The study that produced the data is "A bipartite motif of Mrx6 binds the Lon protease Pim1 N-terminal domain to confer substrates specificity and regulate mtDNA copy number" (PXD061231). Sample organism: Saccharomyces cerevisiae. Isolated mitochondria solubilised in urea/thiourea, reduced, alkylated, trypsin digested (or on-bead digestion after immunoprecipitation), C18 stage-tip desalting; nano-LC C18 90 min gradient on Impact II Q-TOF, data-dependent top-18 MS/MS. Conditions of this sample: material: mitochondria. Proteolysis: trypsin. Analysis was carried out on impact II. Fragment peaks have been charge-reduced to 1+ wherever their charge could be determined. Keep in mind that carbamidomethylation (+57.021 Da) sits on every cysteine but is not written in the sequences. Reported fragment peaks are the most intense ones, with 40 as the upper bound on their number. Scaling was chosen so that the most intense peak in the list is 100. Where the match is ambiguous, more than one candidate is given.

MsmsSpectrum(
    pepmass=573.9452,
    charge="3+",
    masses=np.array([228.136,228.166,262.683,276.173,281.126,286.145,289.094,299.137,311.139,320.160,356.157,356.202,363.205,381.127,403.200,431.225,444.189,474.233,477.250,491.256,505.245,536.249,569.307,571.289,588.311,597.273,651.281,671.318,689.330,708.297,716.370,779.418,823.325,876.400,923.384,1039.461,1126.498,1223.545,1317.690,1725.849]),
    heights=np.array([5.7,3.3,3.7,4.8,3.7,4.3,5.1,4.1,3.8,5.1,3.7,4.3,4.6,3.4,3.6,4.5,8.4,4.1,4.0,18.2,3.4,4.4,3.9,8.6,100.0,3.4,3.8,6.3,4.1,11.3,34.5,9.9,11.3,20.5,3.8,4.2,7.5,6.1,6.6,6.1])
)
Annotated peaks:
y9++	571.289
Interpretation: NSTIYPQYYSNELK (60%)
Precursor neutral mass: 1718.814 Da